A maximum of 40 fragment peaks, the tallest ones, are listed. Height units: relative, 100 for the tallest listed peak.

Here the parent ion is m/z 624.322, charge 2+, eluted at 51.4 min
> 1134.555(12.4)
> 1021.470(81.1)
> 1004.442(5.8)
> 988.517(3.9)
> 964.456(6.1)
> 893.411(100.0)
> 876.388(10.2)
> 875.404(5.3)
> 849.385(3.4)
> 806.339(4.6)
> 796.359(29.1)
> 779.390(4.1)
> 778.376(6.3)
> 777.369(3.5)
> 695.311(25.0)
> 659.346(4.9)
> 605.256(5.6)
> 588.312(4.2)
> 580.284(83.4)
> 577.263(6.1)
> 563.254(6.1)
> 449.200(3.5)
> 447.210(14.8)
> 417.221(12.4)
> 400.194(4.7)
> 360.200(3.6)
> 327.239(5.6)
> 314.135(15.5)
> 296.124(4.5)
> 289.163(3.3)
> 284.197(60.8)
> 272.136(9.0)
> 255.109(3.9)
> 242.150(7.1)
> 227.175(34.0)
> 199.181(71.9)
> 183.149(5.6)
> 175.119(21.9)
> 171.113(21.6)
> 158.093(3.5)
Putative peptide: ILGAPTDYGANR - high, 99%
Modifications: none
Calculated monoisotopic mass: 1246.6306 Da
Matched intensity: 92%
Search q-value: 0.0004
Taxon: Haloferax volcanii
Neutral mass: 1246.629 Da
Stretches of unproven order: none
Annotation: 158.093: y1-NH3 | 171.113: int(LG) | 175.119: y1 | 199.181: a2 | 227.175: b2 | 242.150: int(LGA) | 272.136: y2-NH3 | 284.197: b3 | 289.163: y2 | 296.124: int(PTD-H2O) | 314.135: int(PTD) | 360.200: y3 | 400.194: y4-NH3 | 417.221: y4 | 447.210: y8^2 | 563.254: y5-NH3 | 580.284: y5 | 605.256: int(PTDYGA) | 695.311: y6 | 796.359: y7 | 875.404: y8-H2O | 876.388: y8-NH3 | 893.411: y8 | 964.456: y9 | 1004.442: y10-NH3 | 1021.470: y10 | 1134.555: y11

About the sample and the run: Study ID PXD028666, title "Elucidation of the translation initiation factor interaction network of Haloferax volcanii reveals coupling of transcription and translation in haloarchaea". Sample source (organism): Haloferax volcanii. The sample: material: cytoplasmic extract, nickel affinity eluate; extract: His6-tag co-affinity isolation, tryptic digest. Protein cleavage by trypsin. Fragment spectra were generated by HCD and measured on LTQ Orbitrap Velos.